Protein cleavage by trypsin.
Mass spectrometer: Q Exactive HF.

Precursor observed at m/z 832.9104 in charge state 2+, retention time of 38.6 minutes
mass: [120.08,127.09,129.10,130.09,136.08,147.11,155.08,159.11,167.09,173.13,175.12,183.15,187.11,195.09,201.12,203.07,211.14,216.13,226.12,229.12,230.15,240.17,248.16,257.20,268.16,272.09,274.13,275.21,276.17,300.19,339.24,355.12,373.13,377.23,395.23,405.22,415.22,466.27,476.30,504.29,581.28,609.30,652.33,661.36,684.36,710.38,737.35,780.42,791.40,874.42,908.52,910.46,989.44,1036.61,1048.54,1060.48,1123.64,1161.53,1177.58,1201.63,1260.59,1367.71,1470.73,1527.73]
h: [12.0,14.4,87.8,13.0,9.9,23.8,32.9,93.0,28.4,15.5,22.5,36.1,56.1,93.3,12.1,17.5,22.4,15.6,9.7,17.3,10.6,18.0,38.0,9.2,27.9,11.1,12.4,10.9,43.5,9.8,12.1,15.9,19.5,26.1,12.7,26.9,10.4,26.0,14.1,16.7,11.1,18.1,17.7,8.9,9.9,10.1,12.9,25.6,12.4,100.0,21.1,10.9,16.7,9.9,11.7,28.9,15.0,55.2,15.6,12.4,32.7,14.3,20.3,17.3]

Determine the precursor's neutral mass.
1663.806 Da, which is the difference m/z − 1.00728 multiplied by 2.

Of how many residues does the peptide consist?
It has 15 residues.

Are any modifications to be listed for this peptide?
No, none to report.

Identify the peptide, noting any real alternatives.
HGPIVTADHQGFETR
Probability: 0.99

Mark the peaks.
m/z 874.42: y7
m/z 195.09: b2
m/z 1161.53: y10
m/z 276.17: y2
m/z 1060.48: y9
m/z 167.09: a2
m/z 268.16: internal GPI
m/z 405.22: b4
m/z 377.23: a4
m/z 175.12: y1
m/z 1470.73: y13
m/z 609.30: y5
m/z 504.29: b5
m/z 989.44: y8
m/z 476.30: a5
m/z 737.35: y6
m/z 274.13: b3-H2O
m/z 791.40: b8
m/z 120.08: imm. F

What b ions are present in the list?
b2, b4, b5 and b8.

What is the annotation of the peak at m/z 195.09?
m/z 195.09 is due to b2, that is, the first 2 residues (HG), charge 1+.

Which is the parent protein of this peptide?
Cytosolic Cu/Zn superoxide dismutase, putative (CNMCM8927_001907, A0AAN6BKR6, Aspergillus lentulus), residues 135 to 149 (other genes whose proteins hold it: 2).